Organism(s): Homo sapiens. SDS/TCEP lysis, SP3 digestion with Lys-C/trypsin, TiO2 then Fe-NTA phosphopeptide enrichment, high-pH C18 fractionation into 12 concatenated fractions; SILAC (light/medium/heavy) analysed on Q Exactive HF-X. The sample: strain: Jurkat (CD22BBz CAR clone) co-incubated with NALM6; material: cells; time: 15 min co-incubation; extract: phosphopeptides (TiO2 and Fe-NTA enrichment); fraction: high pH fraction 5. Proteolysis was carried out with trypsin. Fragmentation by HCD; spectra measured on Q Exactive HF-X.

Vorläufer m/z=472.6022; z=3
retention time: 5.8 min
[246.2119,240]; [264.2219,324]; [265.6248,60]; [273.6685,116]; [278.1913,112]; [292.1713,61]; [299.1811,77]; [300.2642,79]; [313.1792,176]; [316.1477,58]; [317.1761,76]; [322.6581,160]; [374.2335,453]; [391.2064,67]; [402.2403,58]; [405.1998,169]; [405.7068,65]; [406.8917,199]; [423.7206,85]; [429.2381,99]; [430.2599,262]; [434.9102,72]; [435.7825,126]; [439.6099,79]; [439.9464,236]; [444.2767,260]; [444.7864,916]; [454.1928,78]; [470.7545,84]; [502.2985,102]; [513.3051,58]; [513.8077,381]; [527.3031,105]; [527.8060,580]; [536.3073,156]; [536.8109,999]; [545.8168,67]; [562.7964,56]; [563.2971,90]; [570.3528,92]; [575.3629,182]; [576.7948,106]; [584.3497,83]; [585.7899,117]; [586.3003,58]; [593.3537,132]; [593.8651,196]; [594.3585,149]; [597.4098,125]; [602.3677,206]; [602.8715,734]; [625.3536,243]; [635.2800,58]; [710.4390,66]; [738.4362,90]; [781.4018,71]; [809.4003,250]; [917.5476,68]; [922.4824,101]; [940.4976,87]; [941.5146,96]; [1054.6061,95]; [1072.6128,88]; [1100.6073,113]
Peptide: LK[Label:2H(4)]S[Phospho]DER[Label:13C(6)]PVHIK[Label:2H(4)]
Reliability: secure, 99%
Modifications: a SILAC label on K2, phosphorylation on S3, a heavy SILAC label on R6 and a SILAC label on K11
Chemical formula: C52[13C]6H93[2H]8N18O20P
Mass error: -2.3 ppm
Explained intensity: 48%
Bond coverage: 6 of 10
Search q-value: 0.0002
Observed mass: 1414.785 Da
Annotation:
* 246.21 = b2
* 264.22 = y2
* 292.17 = internal ER[Label:13C(6)]
* 430.26 = b4-H3PO4
* 434.91 = y10+++
* 435.78 = y7-H2O++
* 439.95 = p-H3PO4+++
* 444.79 = y7++
* 502.30 = y8++
* 527.81 = b9-H3PO4++
* 536.81 = y9-H3PO4++
* 576.79 = b9++
* 584.35 = b10-H3PO4++
* 585.79 = y9++
* 597.41 = y5
* 602.87 = y10-H3PO4++
* 917.55 = b8-H3PO4
* 1054.61 = b9-H3PO4
* 1072.61 = y9-H3PO4